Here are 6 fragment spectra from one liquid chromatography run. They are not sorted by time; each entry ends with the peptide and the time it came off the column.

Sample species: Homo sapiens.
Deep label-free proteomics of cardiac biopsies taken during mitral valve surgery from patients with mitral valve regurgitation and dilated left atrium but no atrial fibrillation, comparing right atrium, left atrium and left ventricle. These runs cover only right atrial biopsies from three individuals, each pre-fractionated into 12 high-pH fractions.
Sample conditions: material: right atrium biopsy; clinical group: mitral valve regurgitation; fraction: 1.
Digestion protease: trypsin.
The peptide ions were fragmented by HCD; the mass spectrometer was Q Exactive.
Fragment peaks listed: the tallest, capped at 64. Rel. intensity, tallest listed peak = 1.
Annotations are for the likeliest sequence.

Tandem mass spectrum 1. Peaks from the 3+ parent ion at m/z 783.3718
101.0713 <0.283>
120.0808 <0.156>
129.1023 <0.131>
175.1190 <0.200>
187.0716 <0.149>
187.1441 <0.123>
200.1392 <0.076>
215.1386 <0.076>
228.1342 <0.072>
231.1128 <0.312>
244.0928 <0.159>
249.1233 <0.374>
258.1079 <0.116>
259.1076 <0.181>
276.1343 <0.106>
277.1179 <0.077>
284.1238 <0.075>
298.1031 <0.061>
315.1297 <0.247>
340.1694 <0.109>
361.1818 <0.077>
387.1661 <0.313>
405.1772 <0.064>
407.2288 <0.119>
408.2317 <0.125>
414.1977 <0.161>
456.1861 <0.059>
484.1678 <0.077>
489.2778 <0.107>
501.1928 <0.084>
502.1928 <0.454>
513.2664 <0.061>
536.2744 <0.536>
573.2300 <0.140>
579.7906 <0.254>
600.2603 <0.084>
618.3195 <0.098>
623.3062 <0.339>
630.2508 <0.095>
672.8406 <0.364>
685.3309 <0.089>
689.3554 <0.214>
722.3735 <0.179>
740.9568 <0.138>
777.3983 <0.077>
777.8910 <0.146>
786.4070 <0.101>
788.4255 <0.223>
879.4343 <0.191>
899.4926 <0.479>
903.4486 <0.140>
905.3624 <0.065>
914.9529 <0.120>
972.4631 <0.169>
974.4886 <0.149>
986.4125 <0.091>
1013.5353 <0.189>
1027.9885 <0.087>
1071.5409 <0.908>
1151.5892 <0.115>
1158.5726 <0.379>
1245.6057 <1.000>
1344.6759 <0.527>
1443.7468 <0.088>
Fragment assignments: 175.12 [y1 +R] | 361.18 [y3 +AD] | 489.28 [y4 +K] | 618.32 [y5 +E] | 689.36 [y6 +A] | 788.43 [y7 +V] | 903.45 [y8 +D] | 974.49 [y9 +A] | 1071.54 [y10 +P] | 536.27 [y10(2+)] | 1158.57 [y11 +S] | 579.79 [y11(2+)] | 1245.61 [y12 +S] | 623.31 [y12(2+)] | 1344.68 [y13 +V] | 672.84 [y13(2+)] | 1443.75 [y14 +V] | 722.37 [y14(2+)] | 786.41 [y15(2+) +Q] | 879.43 [y17(2+) +GE] | 914.95 [y18(2+) +A] | 972.46 [y19(2+) +D] | 277.12 [b2 +EF] | 405.18 [b3 +Q] | 905.36 [b8] | 777.40 [y15-18(2+)] | 777.89 [y15-17(2+)] | 1027.99 [y20-17(2+)] | 259.11 [b2-18] | 387.17 [b3-18] | 502.19 [b4-18] | 573.23 [b5-18] | 630.25 [b6-18] | 986.41 [b9-18] | 249.12 [a2] | 187.07 [internal DA] | 200.14 [internal KA] | 228.13 [internal QV] | 244.09 [internal QD] | 258.11 [internal EQ] | 276.13 [internal FQ] | 284.12 [internal PAD] | 315.13 [internal QDA] | 414.20 [internal GEQV] | 101.07 [immonium Q] | 120.08 [immonium F]
ID: EFQDAGEQVVSSPADVAEKADR
Probability correct: 0.99
RT (min): 37.9

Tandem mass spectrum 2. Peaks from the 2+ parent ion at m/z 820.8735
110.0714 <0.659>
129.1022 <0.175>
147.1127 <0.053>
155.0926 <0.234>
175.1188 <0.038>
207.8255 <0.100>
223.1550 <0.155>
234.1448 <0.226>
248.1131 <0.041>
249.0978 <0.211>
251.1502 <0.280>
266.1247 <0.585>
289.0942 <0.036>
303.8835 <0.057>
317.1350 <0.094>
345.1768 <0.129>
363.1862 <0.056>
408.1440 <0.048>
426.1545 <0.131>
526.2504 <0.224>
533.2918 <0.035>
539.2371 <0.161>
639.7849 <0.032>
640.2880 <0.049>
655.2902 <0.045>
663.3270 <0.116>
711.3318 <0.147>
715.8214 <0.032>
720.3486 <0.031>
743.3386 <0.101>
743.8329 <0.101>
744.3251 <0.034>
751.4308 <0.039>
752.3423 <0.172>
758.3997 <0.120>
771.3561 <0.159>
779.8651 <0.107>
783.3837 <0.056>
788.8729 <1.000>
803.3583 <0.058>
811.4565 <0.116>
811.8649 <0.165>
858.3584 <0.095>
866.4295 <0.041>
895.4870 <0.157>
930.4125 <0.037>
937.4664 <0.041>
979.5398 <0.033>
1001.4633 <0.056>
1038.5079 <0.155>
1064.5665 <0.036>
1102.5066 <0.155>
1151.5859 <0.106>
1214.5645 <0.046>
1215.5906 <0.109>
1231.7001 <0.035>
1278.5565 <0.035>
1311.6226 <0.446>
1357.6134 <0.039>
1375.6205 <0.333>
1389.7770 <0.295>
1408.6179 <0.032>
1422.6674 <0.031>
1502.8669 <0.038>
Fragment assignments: 147.11 [y1 +K] | 234.14 [y2 +S] | 363.19 [y3 +E] | 526.25 [y4 +Y] | 655.29 [y5 +E] | 783.38 [y6 +K] | 1001.46 [y8 +AM(ox)] | 1102.51 [y9 +T] | 1215.59 [y10 +I] | 1375.62 [y11 +C(cam)] | 752.34 [y12(2+) +Q] | 266.12 [b2 +HQ] | 426.15 [b3 +C(cam)] | 539.24 [b4 +I] | 640.29 [b5 +T] | 858.36 [b7 +AM(ox)] | 1278.56 [b10 +KEY] | 639.78 [b10(2+)] | 129.10 [y1-18] | 345.18 [y3-18] | 866.43 [y7-64] | 937.47 [y8-64] | 1038.51 [y9-64] | 1151.59 [y10-64] | 1311.62 [y11-64] | 1357.61 [y11-18] | 720.35 [y12-64(2+)] | 743.34 [y12-18(2+)] | 743.83 [y12-17(2+)] | 248.11 [b2-18] | 249.10 [b2-17] | 408.14 [b3-18] | 1214.56 [b10-64] | 788.87 [precursor-64(2+)] | 811.86 [precursor-18(2+)] | 289.09 [internal QC(cam)] | 110.07 [immonium H]
ID: HQC(cam)ITAM(ox)KEYESK
Probability correct: 0.99
RT (min): 10.5

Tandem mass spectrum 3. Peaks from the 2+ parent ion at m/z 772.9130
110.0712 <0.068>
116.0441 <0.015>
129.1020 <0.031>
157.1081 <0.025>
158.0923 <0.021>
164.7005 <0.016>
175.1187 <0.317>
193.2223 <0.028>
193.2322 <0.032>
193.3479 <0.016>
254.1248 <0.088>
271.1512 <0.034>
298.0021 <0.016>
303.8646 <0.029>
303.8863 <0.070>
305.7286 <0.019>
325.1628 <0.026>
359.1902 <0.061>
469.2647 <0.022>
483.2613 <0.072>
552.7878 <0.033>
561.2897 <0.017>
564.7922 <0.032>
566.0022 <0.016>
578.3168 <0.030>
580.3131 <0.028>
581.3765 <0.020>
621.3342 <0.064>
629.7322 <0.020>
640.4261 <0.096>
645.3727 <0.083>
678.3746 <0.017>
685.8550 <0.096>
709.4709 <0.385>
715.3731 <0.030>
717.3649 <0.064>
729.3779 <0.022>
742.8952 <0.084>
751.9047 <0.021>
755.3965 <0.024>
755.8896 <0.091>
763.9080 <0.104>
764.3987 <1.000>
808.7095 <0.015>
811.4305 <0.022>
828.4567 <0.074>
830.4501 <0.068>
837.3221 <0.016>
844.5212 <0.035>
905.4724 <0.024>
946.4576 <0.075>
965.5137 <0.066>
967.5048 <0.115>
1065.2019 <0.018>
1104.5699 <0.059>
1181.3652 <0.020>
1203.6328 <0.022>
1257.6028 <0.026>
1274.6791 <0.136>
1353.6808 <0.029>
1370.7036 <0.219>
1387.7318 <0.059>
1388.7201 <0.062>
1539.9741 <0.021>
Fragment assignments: 175.12 [y1 +R] | 580.31 [y4 +YIE] | 717.36 [y5 +H] | 830.45 [y6 +L] | 967.50 [y7 +H] | 1104.57 [y8 +H] | 552.79 [y8(2+)] | 1203.63 [y9 +V] | 1274.68 [y10 +A] | 271.15 [b2 +NR] | 578.32 [b5 +AVH] | 715.37 [b6 +H] | 828.46 [b7 +L] | 965.51 [b8 +H] | 483.26 [b8(2+)] | 564.79 [b9(2+) +Y] | 621.33 [b10(2+) +I] | 1370.70 [b11 +E] | 685.86 [b11(2+)] | 157.11 [y1-18] | 158.09 [y1-17] | 254.12 [b2-17] | 325.16 [b3-17] | 561.29 [b5-17] | 811.43 [b7-17] | 1353.68 [b11-17] | 763.91 [precursor-18(2+)] | 764.40 [precursor-17(2+)] | 110.07 [immonium H]
ID: NRAVHHLHYIER
Probability correct: 0.99
RT (min): 9.9

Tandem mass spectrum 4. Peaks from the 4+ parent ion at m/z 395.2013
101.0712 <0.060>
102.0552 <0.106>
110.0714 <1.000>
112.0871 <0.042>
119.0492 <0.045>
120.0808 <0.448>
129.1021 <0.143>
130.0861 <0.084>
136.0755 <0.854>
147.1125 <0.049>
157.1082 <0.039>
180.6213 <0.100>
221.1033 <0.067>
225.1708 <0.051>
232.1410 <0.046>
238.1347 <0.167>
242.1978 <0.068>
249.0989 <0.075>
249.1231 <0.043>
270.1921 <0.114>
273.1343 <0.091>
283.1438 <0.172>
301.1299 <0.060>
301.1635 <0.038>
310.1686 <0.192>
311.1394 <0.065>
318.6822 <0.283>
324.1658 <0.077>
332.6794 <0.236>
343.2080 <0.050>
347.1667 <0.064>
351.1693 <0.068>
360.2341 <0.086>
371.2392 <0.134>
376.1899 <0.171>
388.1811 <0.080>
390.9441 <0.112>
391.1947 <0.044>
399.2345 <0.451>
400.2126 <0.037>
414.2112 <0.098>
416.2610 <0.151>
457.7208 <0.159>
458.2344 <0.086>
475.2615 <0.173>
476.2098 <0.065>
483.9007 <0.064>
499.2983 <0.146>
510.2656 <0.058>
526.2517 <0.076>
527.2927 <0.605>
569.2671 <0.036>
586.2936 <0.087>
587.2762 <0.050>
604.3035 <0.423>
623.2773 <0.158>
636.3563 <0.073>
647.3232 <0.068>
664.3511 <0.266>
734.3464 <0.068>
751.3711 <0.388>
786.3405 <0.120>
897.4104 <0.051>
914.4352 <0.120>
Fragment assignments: 147.11 [y1 +K] | 360.23 [y3 +RG] | 180.62 [y3(2+)] | 475.26 [y4 +D] | 238.13 [y4(2+)] | 604.30 [y5 +E] | 751.37 [y6 +F] | 376.19 [y6(2+)] | 914.44 [y7 +Y] | 457.72 [y7(2+)] | 526.25 [y8(2+) +H] | 351.17 [y8(3+)] | 270.19 [b2 +RI] | 399.23 [b3 +E] | 527.29 [b4 +Q] | 664.35 [b5 +H] | 332.68 [b5(2+)] | 414.21 [b6(2+) +Y] | 129.10 [y1-18] | 130.09 [y1-17] | 343.21 [y3-17] | 458.23 [y4-17] | 586.29 [y5-18] | 587.28 [y5-17] | 734.35 [y6-17] | 897.41 [y7-17] | 510.27 [b4-17] | 647.32 [b5-17] | 324.17 [b5-17(2+)] | 242.20 [a2] | 371.24 [a3] | 499.30 [a4] | 636.36 [a5] | 390.94 [precursor-17(4+)] | 273.13 [internal HY-28] | 283.14 [internal YF-28] | 301.13 [internal HY] | 311.14 [internal YF] | 101.07 [immonium Q] | 102.06 [immonium E] | 110.07 [immonium H] | 112.09 [immonium R-17] | 120.08 [immonium F] | 136.08 [immonium Y] | 391.19 [precursor-17(4+) isotope]
ID: RIEQHYFEDRGK
Probability correct: 0.99
RT (min): 14.4

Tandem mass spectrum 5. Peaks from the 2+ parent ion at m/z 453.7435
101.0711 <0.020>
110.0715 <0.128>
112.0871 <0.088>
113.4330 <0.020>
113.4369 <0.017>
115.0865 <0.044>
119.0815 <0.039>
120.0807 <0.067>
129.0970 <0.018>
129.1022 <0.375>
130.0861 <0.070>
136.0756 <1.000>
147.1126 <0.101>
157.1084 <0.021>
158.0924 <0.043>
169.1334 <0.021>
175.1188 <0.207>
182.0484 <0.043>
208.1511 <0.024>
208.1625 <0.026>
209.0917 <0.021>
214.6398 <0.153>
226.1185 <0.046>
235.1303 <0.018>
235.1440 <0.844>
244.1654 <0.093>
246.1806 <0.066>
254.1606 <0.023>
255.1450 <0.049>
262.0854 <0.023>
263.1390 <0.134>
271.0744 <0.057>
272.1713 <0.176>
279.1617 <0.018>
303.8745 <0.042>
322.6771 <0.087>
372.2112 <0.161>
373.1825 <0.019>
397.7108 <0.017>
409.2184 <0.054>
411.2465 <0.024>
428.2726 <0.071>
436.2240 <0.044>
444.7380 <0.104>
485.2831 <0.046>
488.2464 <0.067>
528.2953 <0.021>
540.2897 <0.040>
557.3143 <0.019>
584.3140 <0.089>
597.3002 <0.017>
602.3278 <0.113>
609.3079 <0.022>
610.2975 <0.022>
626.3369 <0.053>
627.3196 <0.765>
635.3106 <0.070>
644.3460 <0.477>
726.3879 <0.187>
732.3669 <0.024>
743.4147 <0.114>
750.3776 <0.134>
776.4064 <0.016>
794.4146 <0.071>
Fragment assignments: 175.12 [y1 +R] | 272.17 [y2 +P] | 428.27 [y3 +R] | 557.31 [y4 +E] | 279.16 [y4(2+)] | 644.35 [y5 +S] | 322.68 [y5(2+)] | 743.41 [y6 +V] | 372.21 [y6(2+)] | 263.14 [b2 +YV] | 635.31 [b5 +SER] | 732.37 [b6 +P] | 157.11 [y1-18] | 158.09 [y1-17] | 254.16 [y2-18] | 255.15 [y2-17] | 411.25 [y3-17] | 540.29 [y4-17] | 626.34 [y5-18] | 627.32 [y5-17] | 726.39 [y6-17] | 235.14 [a2] | 444.74 [precursor-18(2+)] | 373.18 [internal SER] | 112.09 [immonium R-17] | 136.08 [immonium Y]
ID: YVSERPR
Probability correct: 0.99
RT (min): 7.3

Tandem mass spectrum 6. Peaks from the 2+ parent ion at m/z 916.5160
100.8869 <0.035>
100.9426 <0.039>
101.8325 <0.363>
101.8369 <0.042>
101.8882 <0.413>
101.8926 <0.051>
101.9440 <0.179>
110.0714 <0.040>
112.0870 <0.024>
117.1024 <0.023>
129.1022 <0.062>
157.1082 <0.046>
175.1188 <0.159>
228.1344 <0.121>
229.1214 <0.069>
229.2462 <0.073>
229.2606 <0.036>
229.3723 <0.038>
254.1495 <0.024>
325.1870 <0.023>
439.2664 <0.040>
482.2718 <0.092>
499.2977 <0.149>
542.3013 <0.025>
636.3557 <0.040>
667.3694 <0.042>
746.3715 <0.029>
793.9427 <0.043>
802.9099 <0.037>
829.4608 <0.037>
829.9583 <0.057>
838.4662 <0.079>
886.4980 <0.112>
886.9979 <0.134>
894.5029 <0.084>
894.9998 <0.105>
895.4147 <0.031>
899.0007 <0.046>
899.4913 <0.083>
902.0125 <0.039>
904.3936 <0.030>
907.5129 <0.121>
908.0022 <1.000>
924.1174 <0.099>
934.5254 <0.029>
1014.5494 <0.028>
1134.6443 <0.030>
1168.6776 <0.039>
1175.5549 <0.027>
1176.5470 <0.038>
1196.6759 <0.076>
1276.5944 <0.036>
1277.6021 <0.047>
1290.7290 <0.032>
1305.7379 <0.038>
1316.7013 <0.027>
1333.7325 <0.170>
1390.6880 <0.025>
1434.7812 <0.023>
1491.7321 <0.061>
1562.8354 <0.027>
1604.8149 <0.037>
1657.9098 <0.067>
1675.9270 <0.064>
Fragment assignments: 175.12 [y1 +R] | 499.30 [y5] | 636.36 [y6 +H] | 934.53 [y9 +NAL] | 1134.64 [y11 +TV] | 1290.73 [y13 +GV] | 1434.78 [y15 +GS] | 1562.84 [y16 +Q] | 1675.93 [y17 +L] | 838.47 [y17(2+)] | 542.30 [b5] | 1196.68 [b12] | 1333.73 [b13 +H] | 667.37 [b13(2+)] | 793.94 [b16(2+) +PGV] | 1657.91 [b17 +A] | 829.46 [b17(2+)] | 157.11 [y1-18] | 482.27 [y5-17] | 829.96 [y17-17(2+)] | 1316.70 [b13-17] | 1168.68 [a12] | 1305.74 [a13] | 907.51 [precursor-18(2+)] | 908.00 [precursor-17(2+)] | 228.13 [internal GVA] | 254.15 [internal PGV] | 325.19 [internal PGVA] | 110.07 [immonium H] | 112.09 [immonium R-17]
ID: RLQGSGVTVNALHPGVAR
Probability correct: 0.99
RT (min): 26.5